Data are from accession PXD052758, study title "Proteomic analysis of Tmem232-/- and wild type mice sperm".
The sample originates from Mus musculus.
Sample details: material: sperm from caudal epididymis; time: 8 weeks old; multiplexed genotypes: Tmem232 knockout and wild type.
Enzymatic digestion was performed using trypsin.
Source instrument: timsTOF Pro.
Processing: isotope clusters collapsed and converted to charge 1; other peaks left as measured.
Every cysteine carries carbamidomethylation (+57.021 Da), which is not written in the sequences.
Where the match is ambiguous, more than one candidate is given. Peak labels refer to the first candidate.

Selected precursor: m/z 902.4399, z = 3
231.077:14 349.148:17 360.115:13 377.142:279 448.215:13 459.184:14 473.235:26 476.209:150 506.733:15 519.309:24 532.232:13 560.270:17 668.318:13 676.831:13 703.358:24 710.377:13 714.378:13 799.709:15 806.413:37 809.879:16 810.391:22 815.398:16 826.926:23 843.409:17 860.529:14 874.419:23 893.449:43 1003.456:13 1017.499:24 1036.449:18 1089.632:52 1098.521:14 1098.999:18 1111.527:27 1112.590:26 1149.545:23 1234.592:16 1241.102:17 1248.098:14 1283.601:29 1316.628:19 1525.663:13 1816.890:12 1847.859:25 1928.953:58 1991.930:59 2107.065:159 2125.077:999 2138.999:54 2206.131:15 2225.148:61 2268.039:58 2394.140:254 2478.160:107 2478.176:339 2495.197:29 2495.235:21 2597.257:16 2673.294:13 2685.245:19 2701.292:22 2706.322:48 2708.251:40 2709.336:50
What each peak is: 473.235: y4, 668.318: y12 2+, 714.378: b7, 809.879: y14 2+, 1234.592: y11, 1847.859: y16, 1991.930: y18, 2138.999: y19, 2268.039: y20, 2478.176: y22
Putative IDs:
- GGIPLEFGSQTPWTTGYVFHGNPDK, highly likely, 90%
Modifications: none | Mass error: +2.1 ppm | Source protein: DnaJ homolog subfamily B member 13 (Dnajb13, Q80Y75) | Taxon: Mus musculus | Precursor neutral mass: 2704.298 Da